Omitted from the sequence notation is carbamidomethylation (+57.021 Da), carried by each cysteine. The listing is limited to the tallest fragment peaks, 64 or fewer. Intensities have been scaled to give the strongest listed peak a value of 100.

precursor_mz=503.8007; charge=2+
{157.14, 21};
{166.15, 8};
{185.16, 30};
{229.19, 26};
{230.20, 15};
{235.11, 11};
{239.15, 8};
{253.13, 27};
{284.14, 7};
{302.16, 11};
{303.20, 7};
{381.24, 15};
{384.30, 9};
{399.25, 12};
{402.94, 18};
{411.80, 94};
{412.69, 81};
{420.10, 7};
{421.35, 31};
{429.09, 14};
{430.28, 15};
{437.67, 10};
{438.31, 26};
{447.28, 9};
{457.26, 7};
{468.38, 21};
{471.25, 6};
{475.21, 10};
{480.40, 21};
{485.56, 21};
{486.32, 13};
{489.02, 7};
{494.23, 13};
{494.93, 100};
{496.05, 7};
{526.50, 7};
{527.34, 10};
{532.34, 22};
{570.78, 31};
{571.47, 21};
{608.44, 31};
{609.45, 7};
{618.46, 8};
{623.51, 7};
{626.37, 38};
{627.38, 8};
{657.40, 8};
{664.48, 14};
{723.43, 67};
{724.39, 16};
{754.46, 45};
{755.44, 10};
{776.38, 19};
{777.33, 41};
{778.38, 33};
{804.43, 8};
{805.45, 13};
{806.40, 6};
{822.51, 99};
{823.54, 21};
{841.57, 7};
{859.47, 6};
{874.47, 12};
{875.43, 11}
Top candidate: ALVDKVKSF
Confidence: 99%
Modifications: none | Chemical formula: C47H79N11O13 | Mass error: +1.0 ppm | Cleavages seen: 8 of 8 | Species: Homo sapiens | Observed mass: 1005.587 Da | Residues whose order the peaks leave open: none
Explained peaks:
157.14: a2
166.15: y1
185.16: b2
235.11: y2-H2O
253.13: y2
284.14: b3
381.24: y3
399.25: b4
411.80: y7++
421.35: b8++
468.38: y8++
480.40: y4
494.93: precursor-H2O++
527.34: b5
608.44: y5
626.37: b6
627.38: b6 M+1
723.43: y6
724.39: y6 M+1
754.46: b7
755.44: b7 M+1
805.45: y7-NH3
806.40: y7-NH3 M+1
822.51: y7
841.57: b8

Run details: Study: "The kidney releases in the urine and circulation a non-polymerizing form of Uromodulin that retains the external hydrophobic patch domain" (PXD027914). This sample is of Homo sapiens origin. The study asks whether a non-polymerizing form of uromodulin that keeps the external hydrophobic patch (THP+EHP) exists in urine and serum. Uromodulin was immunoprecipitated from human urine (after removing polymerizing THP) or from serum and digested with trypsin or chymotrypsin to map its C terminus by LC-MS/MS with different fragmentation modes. Sample details: method: Orbitrap Fusion Lumos, chymotrypsin digest, CID. Digestion: chymotrypsin. Tandem mass spectra were obtained by CID. Fragment m/z values are accurate only to about 0.5.